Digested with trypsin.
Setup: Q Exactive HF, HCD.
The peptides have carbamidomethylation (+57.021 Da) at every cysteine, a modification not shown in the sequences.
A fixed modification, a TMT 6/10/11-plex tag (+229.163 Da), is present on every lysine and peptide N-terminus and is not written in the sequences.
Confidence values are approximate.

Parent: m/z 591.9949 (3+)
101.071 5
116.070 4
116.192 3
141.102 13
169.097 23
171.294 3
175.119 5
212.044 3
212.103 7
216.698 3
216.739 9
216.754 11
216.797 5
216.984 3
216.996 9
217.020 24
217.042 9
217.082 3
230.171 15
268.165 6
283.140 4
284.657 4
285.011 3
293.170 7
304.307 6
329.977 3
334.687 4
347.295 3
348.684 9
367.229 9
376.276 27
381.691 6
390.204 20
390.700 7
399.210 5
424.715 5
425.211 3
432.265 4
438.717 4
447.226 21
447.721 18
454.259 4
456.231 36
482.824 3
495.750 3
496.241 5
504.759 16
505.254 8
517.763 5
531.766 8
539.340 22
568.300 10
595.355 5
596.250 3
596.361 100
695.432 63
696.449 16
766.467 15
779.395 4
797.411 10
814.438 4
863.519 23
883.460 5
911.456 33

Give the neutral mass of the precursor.
Mass (neutral) 1772.963 Da, computed as (m/z − 1.00728) × 3.

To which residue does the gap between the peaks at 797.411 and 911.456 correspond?
A residue mass of 114.043, that of asparagine (N), matches the observed gap of 114.045.

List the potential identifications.
HSNQTNPAVGYK - 0.99

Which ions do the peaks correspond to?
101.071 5 Q immonium
116.070 4 unassigned
116.192 3 unassigned
141.102 13 int(PA-CO)
169.097 23 int(PA)
171.294 3 unassigned
175.119 5 unassigned
212.044 3 unassigned
212.103 7 int(NP)
216.698 3 unassigned
216.739 9 unassigned
216.754 11 unassigned
216.797 5 unassigned
216.984 3 unassigned
216.996 9 unassigned
217.020 24 unassigned
217.042 9 unassigned
217.082 3 unassigned
230.171 15 cleaved tag
268.165 6 int(PAV)
283.140 4 int(NPA)
284.657 4 b3^2+
285.011 3 unassigned
293.170 7 unassigned
304.307 6 unassigned
329.977 3 unassigned
334.687 4 unassigned
347.295 3 unassigned
348.684 9 b4^2+
367.229 9 b1
376.276 27 y1
381.691 6 unassigned
390.204 20 b5-H2O^2+
390.700 7 b5-NH3^2+
399.210 5 b5^2+
424.715 5 unassigned
425.211 3 unassigned
432.265 4 y6^2+
438.717 4 unassigned
447.226 21 b6-H2O^2+
447.721 18 b6-NH3^2+
454.259 4 b2
456.231 36 b6^2+
482.824 3 unassigned
495.750 3 b7-H2O^2+
496.241 5 b7-NH3^2+
504.759 16 b7^2+
505.254 8 unassigned
517.763 5 unassigned
531.766 8 b8-NH3^2+
539.340 22 y2
568.300 10 b3
595.355 5 unassigned
596.250 3 unassigned
596.361 100 y3
695.432 63 y4
696.449 16 unassigned
766.467 15 y5
779.395 4 b5-H2O
797.411 10 b5
814.438 4 unassigned
863.519 23 y6
883.460 5 a6
911.456 33 b6

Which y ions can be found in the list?
y1, y2, y3, y4, y5 and y6.

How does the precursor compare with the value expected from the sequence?
Using the theoretical m/z of 591.9931, one obtains an error of +3.0 ppm.

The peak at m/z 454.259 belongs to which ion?
m/z 454.259 represents b2, namely the first 2 residues (HS), charge 1+.